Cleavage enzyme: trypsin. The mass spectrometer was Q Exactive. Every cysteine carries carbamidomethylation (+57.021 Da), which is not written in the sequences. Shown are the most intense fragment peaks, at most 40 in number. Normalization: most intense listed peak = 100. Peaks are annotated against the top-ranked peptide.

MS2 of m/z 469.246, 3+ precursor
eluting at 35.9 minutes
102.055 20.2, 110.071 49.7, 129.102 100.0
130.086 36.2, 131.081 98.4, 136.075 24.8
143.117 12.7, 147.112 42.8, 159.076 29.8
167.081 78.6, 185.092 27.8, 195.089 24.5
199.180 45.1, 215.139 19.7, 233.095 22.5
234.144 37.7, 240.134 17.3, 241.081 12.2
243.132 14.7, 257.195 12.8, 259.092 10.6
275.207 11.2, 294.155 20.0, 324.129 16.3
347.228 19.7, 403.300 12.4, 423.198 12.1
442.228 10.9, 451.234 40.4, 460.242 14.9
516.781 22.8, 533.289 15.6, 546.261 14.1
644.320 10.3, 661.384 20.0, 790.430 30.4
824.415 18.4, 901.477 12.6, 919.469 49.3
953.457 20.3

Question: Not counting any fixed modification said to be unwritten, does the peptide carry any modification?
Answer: No.

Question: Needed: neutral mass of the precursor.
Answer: 1404.716 Da, i.e. (m/z − 1.00728) × 3.

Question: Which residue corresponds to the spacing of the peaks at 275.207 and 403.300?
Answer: The gap comes to 128.093. The residue that fits is lysine (K), residue mass 128.095.

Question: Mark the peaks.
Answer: y1 +K (147.112) | y2 +K (275.207) | y3 +K (403.300) | y5 +EE (661.384) | y6 +E (790.430) | y7 +E (919.469) | y7^2 (460.242) | y8^2 +I (516.781) | y1-H2O (129.102) | y1-NH3 (130.086) | y2-H2O (257.195) | y7-H2O^2 (451.234) | a1 (102.055) | a2 (233.095)

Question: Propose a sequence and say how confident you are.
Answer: EMLIEEEEKKK
Match probability: 98%
Looks chimeric with: SAVGHEYQADLSK, 3+, precursor 468.90. Ions: b2 (159.076) | y2 (234.144) | y3 (347.228) | y5 (533.289) | y7 (824.415) | y8 (953.457)